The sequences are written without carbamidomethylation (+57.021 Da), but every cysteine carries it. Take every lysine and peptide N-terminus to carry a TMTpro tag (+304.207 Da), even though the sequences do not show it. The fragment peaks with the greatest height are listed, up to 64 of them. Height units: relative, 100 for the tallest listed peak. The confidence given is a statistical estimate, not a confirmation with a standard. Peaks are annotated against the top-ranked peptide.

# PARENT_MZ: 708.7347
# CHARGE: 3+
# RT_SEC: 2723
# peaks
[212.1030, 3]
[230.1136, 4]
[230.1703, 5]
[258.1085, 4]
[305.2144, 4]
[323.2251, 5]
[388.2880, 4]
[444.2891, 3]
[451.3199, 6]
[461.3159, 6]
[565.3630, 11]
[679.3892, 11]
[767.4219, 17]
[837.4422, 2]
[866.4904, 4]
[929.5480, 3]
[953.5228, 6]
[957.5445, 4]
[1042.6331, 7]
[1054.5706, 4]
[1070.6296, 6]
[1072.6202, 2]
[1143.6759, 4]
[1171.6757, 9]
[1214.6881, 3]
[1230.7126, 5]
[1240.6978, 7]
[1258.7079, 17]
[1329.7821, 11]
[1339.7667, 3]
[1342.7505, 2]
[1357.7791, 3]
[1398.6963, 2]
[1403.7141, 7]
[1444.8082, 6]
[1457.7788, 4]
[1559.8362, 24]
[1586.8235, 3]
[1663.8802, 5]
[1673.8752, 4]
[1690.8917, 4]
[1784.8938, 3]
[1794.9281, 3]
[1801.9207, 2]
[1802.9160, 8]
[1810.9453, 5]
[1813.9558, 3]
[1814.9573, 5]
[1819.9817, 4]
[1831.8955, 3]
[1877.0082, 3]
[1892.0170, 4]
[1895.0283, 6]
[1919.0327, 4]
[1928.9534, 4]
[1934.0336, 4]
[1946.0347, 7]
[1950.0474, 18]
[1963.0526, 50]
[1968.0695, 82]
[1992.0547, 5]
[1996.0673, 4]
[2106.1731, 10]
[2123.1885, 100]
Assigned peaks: 305.2144: intact tag; 451.3199: y1; 461.3159: b1; 565.3630: y2; 679.3892: b10^2; 767.4219: y4; 837.4422: b13^2; 866.4904: y5; 929.5480: a6; 953.5228: y6; 957.5445: b6; 1042.6331: a7; 1054.5706: y7; 1070.6296: b7; 1143.6759: a8; 1171.6757: b8; 1230.7126: a9; 1240.6978: b9-H2O; 1258.7079: b9; 1329.7821: a10; 1339.7667: b10-H2O; 1357.7791: b10; 1444.8082: b11; 1559.8362: b12; 1663.8802: y13; 1673.8752: b13
First choice: RPPSQSLTSVSDNK
ID confidence: 0.99
Modified residues: only the fixed ones
Chemical formula: C78[13C]14H156N22[15N]4O30
Calculated monoisotopic mass: 2123.1832 Da
Mass error: -0.4 ppm
Intensity explained: 33%
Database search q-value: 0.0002
Source protein: SH3 domain-containing kinase-binding protein 1 (Sh3kbp1, A0ABK0LZJ9)
Precursor neutral mass: 2123.182 Da
Stretches of unproven order: P2-S6

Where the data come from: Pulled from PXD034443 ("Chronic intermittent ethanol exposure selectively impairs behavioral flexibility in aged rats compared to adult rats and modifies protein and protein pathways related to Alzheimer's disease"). Biological source: Rattus norvegicus. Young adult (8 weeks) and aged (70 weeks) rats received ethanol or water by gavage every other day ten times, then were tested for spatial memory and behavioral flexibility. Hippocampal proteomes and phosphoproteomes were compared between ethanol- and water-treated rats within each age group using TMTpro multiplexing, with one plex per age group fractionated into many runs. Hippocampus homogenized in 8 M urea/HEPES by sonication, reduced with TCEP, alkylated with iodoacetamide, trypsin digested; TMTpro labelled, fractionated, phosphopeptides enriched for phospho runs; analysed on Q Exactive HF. The protease used was trypsin. What were the spectra measured on? Q Exactive HF.